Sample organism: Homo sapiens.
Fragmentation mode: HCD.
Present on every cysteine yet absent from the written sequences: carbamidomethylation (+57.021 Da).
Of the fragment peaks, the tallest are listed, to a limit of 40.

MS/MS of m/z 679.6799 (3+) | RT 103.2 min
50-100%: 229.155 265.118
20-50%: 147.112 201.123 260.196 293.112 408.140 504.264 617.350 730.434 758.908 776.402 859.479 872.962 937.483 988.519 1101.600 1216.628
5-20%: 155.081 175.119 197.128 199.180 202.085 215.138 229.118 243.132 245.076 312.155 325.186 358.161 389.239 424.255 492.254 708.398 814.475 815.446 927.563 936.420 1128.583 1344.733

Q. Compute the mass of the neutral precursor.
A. (m/z − 1.00728) × 3 = 2036.018 Da.

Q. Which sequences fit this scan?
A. YEDLTAKDIEEIIDELK
Reliability: very strong

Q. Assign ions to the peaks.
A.
m/z 265.118: a2
m/z 872.962: y15(2+)
m/z 617.350: y5
m/z 1216.628: y10
m/z 293.112: b2
m/z 504.264: y4
m/z 988.519: y8
m/z 201.123: int. DL-CO
m/z 408.140: b3
m/z 730.434: y6
m/z 260.196: y2
m/z 859.479: y7
m/z 147.112: y1
m/z 758.908: y13(2+)
m/z 937.483: y16(2+)
m/z 1101.600: y9
m/z 229.118: int. DL
m/z 245.076: int. ED
m/z 358.161: int. EDL
m/z 815.446: y14(2+)
m/z 243.132: int. IE
m/z 389.239: y3
m/z 215.138: int. LT
m/z 1344.733: y11
m/z 197.128: int. LT-H2O